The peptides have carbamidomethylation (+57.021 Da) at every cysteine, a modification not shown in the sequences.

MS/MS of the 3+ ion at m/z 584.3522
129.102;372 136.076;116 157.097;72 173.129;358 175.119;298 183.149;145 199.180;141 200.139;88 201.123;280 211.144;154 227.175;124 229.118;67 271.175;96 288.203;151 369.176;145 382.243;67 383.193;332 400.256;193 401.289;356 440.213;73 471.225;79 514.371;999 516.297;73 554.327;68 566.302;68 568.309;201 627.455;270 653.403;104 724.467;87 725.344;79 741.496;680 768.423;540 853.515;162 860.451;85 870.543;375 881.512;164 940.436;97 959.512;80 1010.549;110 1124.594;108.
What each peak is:
129.102	int(GV-CO)
157.097	int(GV)
173.129	a2
175.119	y1
199.180	int(IL-CO)
200.139	int(KA)
201.123	b2
227.175	int(IL)
229.118	int(DL)
271.175	y2-NH3
288.203	y2
369.176	int(PGVD)
382.243	b4-H2O
400.256	b4
401.289	y3
514.371	y4
554.327	b6
627.455	y5
653.403	b7
724.467	y6-NH3
741.496	y6
768.423	b8
853.515	y7-NH3
870.543	y7
881.512	b9
1010.549	b10
1124.594	b11
Sequence: SLKAPGVDLENILILR
Confidence in the match: almost certain
Monoisotopic mass: 1750.0353 Da | Error: -0.3 ppm | Organism: Nematostella vectensis | Residues the ladder does not order: S1-L2, K3-A4, P5-G6

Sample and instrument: The origin of the sample is Nematostella vectensis. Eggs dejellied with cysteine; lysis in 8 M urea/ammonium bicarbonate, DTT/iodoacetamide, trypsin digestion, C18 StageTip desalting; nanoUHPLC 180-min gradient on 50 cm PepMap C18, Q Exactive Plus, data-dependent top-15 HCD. Digestion enzyme: trypsin. Peaks come from MaxQuant's processed lists, in which most multiply charged fragments are given as 1+.